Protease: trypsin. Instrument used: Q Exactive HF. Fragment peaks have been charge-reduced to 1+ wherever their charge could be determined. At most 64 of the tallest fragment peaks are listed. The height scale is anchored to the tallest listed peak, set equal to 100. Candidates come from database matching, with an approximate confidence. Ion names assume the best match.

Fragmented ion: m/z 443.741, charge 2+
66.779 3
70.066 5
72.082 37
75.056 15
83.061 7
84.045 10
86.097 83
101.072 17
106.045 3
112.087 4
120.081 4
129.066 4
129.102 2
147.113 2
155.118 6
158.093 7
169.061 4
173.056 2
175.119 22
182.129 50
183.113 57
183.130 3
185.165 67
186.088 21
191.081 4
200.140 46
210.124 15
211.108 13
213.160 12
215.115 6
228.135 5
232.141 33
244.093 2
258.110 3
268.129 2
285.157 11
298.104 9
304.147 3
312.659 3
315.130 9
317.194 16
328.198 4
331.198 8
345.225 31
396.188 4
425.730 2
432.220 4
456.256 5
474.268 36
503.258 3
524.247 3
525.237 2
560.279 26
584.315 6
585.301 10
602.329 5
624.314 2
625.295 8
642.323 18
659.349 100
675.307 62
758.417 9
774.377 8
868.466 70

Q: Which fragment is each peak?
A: 659.349 y6, 86.097 imm. L/I, 200.140 a2, 72.082 imm. V, 474.268 y4, 232.141 y2, 345.225 y3, 175.119 y1, 186.088 int GQ, 642.323 y6-NH3, 101.072 a1, 210.124 b2-H2O, 211.108 b2-NH3, 285.157 b3, 84.045 imm. E-H2O, 585.301 y5-NH3, 315.130 int GQE, 758.417 y7, 158.093 y1-NH3, 215.115 y2-NH3, 584.315 y5-H2O, 602.329 y5, 456.256 y4-H2O, 228.135 b2, 396.188 b4-NH3, 112.087 imm. R-NH3, 328.198 y3-NH3, 524.247 b5-H2O, 258.110 int QE, 268.129 b3-NH3, 525.237 b5-NH3

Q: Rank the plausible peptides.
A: QVGQEIGR (99%)

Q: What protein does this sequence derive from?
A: DNA-directed RNA polymerase subunit alpha (rpoA, A0ABY3Z5Y0), residues 154 to 161.

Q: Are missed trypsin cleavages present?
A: It has none.